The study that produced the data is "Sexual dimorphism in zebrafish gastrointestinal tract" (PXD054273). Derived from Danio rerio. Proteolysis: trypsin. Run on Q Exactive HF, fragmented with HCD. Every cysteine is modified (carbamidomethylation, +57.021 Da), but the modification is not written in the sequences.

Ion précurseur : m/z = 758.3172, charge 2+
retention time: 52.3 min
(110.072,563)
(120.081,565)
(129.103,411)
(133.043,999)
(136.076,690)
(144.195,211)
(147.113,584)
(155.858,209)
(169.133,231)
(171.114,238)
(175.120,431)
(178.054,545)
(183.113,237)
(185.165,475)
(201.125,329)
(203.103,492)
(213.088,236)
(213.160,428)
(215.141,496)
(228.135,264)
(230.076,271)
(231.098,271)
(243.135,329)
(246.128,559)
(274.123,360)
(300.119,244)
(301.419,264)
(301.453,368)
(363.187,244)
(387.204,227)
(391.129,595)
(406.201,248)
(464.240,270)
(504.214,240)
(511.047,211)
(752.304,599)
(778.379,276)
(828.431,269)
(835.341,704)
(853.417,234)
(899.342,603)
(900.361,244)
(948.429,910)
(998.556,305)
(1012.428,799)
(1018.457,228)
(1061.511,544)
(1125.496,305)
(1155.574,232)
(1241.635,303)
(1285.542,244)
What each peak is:
immonium C(cam) 133.043
y1 175.120
a2 203.103
b2-18 213.088
b2 231.098
internal CLL 387.204
b3 391.129
b4 504.214
y5 752.304
y6-64 835.341
y6 899.342
y7-64 948.429
y7 1012.428
y8-64 1061.511
y9 1285.542
Peptide: TECLLM[Oxidation]EDM[Oxidation]WR, very high, 99%
PTMs: oxidation on M6 and oxidation on M9
Chemical formula: C62H98N16O22S3
Error: -0.3 ppm
Share of listed intensity explained: 39%
From protein: Apolipoprotein M (apom, A0A8M1NXE0)
Species: Danio rerio
Order not fixed by the main ion series: T1-E2, E7-W10